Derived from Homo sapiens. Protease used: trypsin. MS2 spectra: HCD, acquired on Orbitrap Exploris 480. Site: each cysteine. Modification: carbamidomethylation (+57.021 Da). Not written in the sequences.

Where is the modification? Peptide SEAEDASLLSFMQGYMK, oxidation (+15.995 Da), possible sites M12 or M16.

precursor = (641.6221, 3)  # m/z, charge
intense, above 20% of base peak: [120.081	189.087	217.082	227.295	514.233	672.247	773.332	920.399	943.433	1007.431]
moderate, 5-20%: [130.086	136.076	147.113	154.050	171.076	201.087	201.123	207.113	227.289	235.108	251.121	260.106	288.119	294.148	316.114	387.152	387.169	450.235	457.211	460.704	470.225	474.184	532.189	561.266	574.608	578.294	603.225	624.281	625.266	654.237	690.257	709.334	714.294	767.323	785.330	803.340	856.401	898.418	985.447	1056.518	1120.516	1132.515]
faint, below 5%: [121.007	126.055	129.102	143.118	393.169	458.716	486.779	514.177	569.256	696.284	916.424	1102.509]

M16, not M12, is consistent with y(2)+ at 294.148, y(3)+ at 457.211 and y(4)+ at 514.233. The modification is on M16: SEAEDASLLSFMQGYM[+15.9949]K.

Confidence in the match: high, 99%
Assignments:
y(1)+ +K: 147.113
y(2)+ +M[+15.9949]: 294.148
y(3)+ +Y: 457.211
y(4)+ +G: 514.233
y(6)+ +MQ: 773.332
y(6)++: 387.169
y(7)+ +F: 920.399
y(7)++: 460.704
y(8)+ +S: 1007.431
y(9)+ +L: 1120.516
b(2)+ +SE: 217.082
b(3)+ +A: 288.119
b(5)+ +ED: 532.189
b(6)+ +A: 603.225
b(7)+ +S: 690.257
b(8)+ +L: 803.340
b(9)+ +L: 916.424
y(1)-H2O+: 129.102
y(1)-NH3+: 130.086
y(4)-CH4SO+: 450.235
y(5)-CH4SO+: 578.294
y(5)-NH3+: 625.266
y(6)-CH4SO+: 709.334
y(7)-CH4SO+: 856.401
y(8)-CH4SO+: 943.433
y(9)-CH4SO+: 1056.518
y(9)-H2O+: 1102.509
b(5)-H2O+: 514.177
b(7)-H2O+: 672.247
b(8)-H2O+: 785.330
b(9)-H2O+: 898.418
b(10)-H2O+: 985.447
b(11)-H2O+: 1132.515
a(2)+: 189.087
internal EA: 201.087
internal SL: 201.123
internal SF-CO: 207.113
internal SF: 235.108
internal MQ: 260.106
internal AED: 316.114
internal AEDA: 387.152
imm(F): 120.081
imm(Y): 136.076